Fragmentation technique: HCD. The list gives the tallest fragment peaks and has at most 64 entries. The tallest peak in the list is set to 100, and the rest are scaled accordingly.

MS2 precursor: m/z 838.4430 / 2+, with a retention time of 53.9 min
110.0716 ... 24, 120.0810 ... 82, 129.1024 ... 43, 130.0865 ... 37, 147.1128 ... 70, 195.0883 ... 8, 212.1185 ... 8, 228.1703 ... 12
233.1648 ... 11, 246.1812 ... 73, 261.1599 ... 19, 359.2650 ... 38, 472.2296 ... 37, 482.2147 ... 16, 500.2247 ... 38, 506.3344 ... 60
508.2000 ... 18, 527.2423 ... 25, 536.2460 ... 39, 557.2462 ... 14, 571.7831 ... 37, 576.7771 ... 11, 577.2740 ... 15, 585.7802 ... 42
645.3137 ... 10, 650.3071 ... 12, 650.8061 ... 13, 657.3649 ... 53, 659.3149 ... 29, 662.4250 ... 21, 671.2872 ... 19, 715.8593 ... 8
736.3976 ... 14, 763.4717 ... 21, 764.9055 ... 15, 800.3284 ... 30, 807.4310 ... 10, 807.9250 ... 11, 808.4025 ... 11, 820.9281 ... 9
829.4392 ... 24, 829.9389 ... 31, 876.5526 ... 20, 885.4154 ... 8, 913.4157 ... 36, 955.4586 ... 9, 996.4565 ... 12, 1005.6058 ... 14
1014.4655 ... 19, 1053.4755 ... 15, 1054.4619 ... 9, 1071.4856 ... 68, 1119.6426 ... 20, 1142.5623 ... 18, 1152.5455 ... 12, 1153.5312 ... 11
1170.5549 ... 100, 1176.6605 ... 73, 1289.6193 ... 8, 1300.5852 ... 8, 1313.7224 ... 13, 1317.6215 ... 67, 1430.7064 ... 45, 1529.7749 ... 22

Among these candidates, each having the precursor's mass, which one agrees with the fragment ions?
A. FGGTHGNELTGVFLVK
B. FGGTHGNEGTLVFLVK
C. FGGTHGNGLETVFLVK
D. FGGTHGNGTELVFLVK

It is A, FGGTHGNELTGVFLVK. Matched b and y ions per candidate: 29 for A, 25 for B, 23 for C and 23 for D.

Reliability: 0.99
Assigned peaks: Imm-H at 110.0716; Imm-F at 120.0810; y1-H2O at 129.1024; y1-NH3 at 130.0865; y1 at 147.1128; internal HG at 195.0883; y2-H2O at 228.1703; internal FL-CO at 233.1648; y2 at 246.1812; internal FL at 261.1599; y3 at 359.2650; a5 at 472.2296; b5-H2O at 482.2147; b5 at 500.2247; y4 at 506.3344; b11-H2O²⁺ at 527.2423; b11²⁺ at 536.2460; b6 at 557.2462; b12-H2O²⁺ at 576.7771; b12-H2O²⁺ isotope at 577.2740; b12²⁺ at 585.7802; b13-H2O²⁺ at 650.3071; b13-NH3²⁺ at 650.8061; y12²⁺ at 657.3649; b13²⁺ at 659.3149; y6 at 662.4250; b7 at 671.2872; b14²⁺ at 715.8593; y14²⁺ at 736.3976; y7 at 763.4717; y15²⁺ at 764.9055; b8 at 800.3284; parent-H2O²⁺ at 829.4392; parent-H2O²⁺ isotope at 829.9389; y8 at 876.5526; a9 at 885.4154; b9 at 913.4157; b10-H2O at 996.4565; y9 at 1005.6058; b10 at 1014.4655; b11-H2O at 1053.4755; b11-NH3 at 1054.4619; b11 at 1071.4856; y10 at 1119.6426; a12 at 1142.5623; b12-H2O at 1152.5455; b12-NH3 at 1153.5312; b12 at 1170.5549; y11 at 1176.6605; a13 at 1289.6193; b13-NH3 at 1300.5852; y12 at 1313.7224; b13 at 1317.6215; b14 at 1430.7064; b15 at 1529.7749